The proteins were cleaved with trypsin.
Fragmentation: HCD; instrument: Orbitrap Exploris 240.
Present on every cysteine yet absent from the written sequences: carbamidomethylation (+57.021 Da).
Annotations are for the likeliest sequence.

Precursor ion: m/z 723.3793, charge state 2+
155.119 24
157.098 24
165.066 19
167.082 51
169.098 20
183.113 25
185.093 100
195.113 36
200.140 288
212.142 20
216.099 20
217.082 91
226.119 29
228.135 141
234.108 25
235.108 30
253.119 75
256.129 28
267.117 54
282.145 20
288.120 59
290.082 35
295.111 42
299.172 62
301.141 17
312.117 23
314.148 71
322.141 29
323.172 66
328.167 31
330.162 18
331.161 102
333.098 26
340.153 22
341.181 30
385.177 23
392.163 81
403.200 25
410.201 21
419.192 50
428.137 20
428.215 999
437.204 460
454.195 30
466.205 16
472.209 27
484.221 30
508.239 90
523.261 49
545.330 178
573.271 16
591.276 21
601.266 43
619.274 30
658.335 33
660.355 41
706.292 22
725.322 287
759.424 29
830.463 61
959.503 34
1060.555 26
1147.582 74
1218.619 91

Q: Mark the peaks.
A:
200.140	a2
545.330	y5
228.135	b2
1218.619	y12
1147.582	y11
299.172	b3
830.463	y8
660.355	y6
959.503	y9
759.424	y7
1060.555	y10
282.145	b3-NH3

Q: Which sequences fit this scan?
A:
  NIASTEAVDPTTVK (prob. 0.99)